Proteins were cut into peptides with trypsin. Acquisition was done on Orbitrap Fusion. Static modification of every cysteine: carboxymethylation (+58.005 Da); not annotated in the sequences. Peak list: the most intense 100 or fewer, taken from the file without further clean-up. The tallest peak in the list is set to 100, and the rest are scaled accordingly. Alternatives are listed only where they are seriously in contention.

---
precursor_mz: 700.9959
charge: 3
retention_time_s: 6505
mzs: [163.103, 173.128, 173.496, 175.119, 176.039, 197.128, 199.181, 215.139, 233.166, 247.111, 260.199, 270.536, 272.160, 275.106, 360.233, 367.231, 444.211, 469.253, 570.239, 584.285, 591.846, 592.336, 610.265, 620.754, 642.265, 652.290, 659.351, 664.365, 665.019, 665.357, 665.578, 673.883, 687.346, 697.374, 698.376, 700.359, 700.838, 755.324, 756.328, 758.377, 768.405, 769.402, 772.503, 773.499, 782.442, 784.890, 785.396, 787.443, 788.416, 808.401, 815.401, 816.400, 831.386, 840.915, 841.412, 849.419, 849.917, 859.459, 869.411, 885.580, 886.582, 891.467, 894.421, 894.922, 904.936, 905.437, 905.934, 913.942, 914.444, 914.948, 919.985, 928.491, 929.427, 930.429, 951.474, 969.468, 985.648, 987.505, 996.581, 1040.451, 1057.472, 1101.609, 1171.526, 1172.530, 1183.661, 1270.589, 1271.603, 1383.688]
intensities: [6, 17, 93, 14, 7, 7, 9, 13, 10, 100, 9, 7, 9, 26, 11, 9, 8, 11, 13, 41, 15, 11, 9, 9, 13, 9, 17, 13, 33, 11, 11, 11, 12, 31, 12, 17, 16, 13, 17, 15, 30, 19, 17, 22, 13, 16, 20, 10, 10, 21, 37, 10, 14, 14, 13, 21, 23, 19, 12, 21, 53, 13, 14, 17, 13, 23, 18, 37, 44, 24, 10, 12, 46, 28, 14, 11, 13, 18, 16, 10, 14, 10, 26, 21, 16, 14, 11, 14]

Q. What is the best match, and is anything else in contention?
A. CLEEGKLVNQCALDFFR (firm, 99%)

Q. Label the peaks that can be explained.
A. 175.119 (y1) | 247.111 (a2) | 275.106 (b2) | 444.211 (internal-EEGK) | 469.253 (y3) | 584.285 (y4) | 697.374 (y5) | 698.376 (y5 isotope) | 768.405 (y6) | 769.402 (y6 isotope) | 784.890 (y13++) | 785.396 (y13++ isotope) | 831.386 (b7) | 840.915 (y14-NH3++) | 841.412 (y14-NH3++ isotope) | 849.419 (y14++) | 849.917 (y14++ isotope) | 904.936 (y15-H2O++) | 905.437 (y15-NH3++) | 905.934 (y15-NH3++ isotope) | 913.942 (y15++) | 914.444 (y15++ isotope) | 914.948 (y15++ 2nd isotope) | 929.427 (y7) | 930.429 (y7 isotope) | 1040.451 (y8-NH3) | 1057.472 (y8) | 1171.526 (y9) | 1172.530 (y9 isotope) | 1270.589 (y10) | 1271.603 (y10 isotope) | 1383.688 (y11)